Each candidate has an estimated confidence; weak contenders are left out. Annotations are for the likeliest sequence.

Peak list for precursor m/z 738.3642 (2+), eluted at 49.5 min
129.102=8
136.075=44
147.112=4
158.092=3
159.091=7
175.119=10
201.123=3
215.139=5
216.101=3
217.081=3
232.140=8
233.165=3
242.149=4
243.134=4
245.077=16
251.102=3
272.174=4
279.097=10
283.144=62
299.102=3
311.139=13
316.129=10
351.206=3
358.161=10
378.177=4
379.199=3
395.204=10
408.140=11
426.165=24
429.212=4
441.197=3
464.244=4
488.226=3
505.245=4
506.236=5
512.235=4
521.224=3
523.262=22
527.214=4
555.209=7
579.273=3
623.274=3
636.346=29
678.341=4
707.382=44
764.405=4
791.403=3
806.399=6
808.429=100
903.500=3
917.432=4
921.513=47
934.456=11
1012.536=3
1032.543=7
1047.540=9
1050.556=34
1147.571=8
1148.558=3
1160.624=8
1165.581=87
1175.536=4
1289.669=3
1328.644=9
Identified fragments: 175.119 = y1 +R, 232.140 = y2 +G, 395.204 = y3 +Y, 523.262 = y4 +Q, 636.346 = y5 +I, 707.382 = y6 +A, 808.429 = y7 +T, 921.513 = y8 +L, 1050.556 = y9 +E, 1165.581 = y10 +D, 1328.644 = y11 +Y, 311.139 = b2 +FY, 426.165 = b3 +D, 555.209 = b4 +E, 158.092 = y1-NH3, 378.177 = y3-NH3, 506.236 = y4-NH3, 791.403 = y7-NH3, 903.500 = y8-H2O, 1032.543 = y9-H2O, 1147.571 = y10-H2O, 1148.558 = y10-NH3, 283.144 = a2, 527.214 = a4, 215.139 = internal LT, 217.081 = internal DE-CO, 242.149 = internal IQ, 243.134 = internal EL, 245.077 = internal DE, 251.102 = internal YD-CO, 279.097 = internal YD, 358.161 = internal DEL, 408.140 = internal YDE, 521.224 = internal YDEL, 136.075 = immonium Y
ID: FYDELTAIQYGR - 99%
Mods: none | Elemental formula: C68H98N16O21 | Monoisotopic mass: 1474.7092 Da | Precursor error: +3.1 ppm | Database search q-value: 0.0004 | Observed mass: 1474.714 Da
Another precursor seems to contribute: WELLQQVDTSTR (2+), giving 316.129 = b2, 429.212 = b3, 464.244 = y4, 579.273 = y5, 678.341 = y6, 806.399 = y7, 934.456 = y8, 1047.540 = y9, 1160.624 = y10, 1289.669 = y11

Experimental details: Proteins were proteolysed with trypsin. Note that the instrument was Orbitrap Fusion Lumos.